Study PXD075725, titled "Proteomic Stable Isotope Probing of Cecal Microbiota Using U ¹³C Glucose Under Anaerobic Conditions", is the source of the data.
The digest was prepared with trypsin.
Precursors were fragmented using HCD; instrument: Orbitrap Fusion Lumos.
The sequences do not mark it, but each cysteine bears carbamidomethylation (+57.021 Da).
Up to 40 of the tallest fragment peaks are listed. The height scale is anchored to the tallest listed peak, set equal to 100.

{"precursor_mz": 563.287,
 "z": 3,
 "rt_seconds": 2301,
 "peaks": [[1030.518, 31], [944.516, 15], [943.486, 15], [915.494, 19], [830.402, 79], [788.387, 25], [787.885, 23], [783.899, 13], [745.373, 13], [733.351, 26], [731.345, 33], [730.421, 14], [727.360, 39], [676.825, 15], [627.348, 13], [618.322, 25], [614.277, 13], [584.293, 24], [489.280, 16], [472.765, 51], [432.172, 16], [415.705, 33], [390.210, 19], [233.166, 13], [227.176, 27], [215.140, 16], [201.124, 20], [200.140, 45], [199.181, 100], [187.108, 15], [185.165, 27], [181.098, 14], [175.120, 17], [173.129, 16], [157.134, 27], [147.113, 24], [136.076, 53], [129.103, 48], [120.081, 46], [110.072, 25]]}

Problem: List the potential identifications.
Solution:
- ILMYHSLPDEVNTR: very strong

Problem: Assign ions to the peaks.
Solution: immonium H at 110.072; immonium Y at 136.076; internal-SL-CO at 173.129; y1+ at 175.120; a2+ at 199.181; internal-SL at 201.124; b2+ at 227.176; y3+ at 390.210; y7++ at 415.705; internal-MYH at 432.172; y4+ at 489.280; y10++ at 584.293; y5+ at 618.322; b6-H2O+ at 727.360; y12++ at 731.345; y6+ at 733.351; b6+ at 745.373; y13++ at 787.885; y13++ 13C at 788.387; y7+ at 830.402; y8+ at 943.486; y9+ at 1030.518